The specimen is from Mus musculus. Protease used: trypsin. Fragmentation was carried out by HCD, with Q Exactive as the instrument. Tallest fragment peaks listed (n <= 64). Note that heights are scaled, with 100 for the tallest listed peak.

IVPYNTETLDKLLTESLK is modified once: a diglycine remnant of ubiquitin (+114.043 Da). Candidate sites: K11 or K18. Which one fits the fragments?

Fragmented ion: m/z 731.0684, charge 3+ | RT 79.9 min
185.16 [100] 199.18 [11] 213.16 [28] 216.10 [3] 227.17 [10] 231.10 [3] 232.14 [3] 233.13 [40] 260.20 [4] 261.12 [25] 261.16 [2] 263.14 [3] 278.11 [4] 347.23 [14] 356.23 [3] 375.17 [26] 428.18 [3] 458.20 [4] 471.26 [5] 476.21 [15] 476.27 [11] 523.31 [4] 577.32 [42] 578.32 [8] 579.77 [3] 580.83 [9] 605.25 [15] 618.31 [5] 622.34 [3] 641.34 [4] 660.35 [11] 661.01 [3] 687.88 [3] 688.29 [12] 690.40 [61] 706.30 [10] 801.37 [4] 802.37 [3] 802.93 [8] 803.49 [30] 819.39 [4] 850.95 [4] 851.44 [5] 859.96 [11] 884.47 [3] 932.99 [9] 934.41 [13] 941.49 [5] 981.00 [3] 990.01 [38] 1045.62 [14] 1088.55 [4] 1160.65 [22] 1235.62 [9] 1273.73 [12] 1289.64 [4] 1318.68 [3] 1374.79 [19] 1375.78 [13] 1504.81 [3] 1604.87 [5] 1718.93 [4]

K11, not K18, is consistent with y5 at 577.32, y6 at 690.40 and y7 at 803.49. IVPYNTETLDK[+114.0429]LLTESLK, modified at K11.

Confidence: 0.99
Fragment annotation:
a2 185.16
internal LL-28 199.18
b2 213.16
internal NT 216.10
internal LL 227.17
internal TE 231.10
internal PY-28 233.13
y2 260.20
internal PY 261.12
internal YN 278.11
y3 347.23
internal K[+114.0429]L 356.23
internal PYN 375.17
internal LDK[+114.0429] 471.26
internal PYNT 476.21
y4 476.27
y8(2+) 523.31
y5 577.32
y9(2+) 580.83
internal PYNTE 605.25
y16(3+) 660.35
y6 690.40
internal PYNTET 706.30
y13(2+) 802.93
y7 803.49
y14-18(2+) 850.95
y14-17(2+) 851.44
y14(2+) 859.96
y15-17(2+) 932.99
y15(2+) 941.49
y16-18(2+) 981.00
y16(2+) 990.01
y8 1045.62
y9 1160.65
y10 1273.73
y11 1374.79
y13 1604.87
y14 1718.93